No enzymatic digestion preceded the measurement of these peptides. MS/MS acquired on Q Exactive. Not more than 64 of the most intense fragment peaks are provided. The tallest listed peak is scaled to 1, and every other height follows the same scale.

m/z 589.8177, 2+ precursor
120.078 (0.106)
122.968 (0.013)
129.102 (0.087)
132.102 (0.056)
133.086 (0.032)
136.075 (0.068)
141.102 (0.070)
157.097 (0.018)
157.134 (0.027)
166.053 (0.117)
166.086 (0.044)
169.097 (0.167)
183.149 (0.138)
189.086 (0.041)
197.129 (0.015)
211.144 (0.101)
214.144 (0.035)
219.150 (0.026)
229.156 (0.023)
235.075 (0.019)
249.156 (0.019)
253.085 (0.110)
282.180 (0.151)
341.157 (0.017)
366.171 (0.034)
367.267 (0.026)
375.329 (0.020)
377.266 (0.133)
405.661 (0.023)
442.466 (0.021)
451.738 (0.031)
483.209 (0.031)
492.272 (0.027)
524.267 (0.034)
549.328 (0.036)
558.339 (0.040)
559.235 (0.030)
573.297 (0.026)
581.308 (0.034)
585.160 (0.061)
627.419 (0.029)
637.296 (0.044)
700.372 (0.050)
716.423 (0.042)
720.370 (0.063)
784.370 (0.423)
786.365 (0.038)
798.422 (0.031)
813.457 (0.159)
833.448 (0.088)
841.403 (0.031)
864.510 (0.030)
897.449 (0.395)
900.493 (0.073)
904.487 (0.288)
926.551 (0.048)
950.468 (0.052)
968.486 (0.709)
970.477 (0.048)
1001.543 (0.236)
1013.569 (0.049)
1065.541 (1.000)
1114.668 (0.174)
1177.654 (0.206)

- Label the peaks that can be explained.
  immonium F (120.078), internal PA-CO (141.102), y1 (166.053), internal PA (169.097), a2 (183.149), y2-CH4SO (189.086), b2 (211.144), y2-H2O (235.075), y2 (253.085), b3 (282.180), y3 (366.171), y9-H2O++ (524.267), y5-CH4SO (573.297), parent-NH3++ (581.308), y5 (637.296), internal PALFRD (700.372), y6-CH4SO (720.370), y6 (784.370), b7 (813.457), y7-CH4SO (833.448), y7 (897.449), y8-CH4SO (904.487), b8 (926.551), y8-H2O (950.468), y8 (968.486), y9-CH4SO (1001.543), b9 (1013.569), y9 (1065.541)

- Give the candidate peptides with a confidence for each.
  LPALFRDISM(+15.99), probability 0.99

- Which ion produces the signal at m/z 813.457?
  mz=813.457; ion=b7; description=the first 7 residues (LPALFRD), charge 1+

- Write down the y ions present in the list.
  y1, y2, y3, y5, y6, y7, y8 and y9.

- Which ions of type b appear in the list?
  b2, b3, b7, b8 and b9.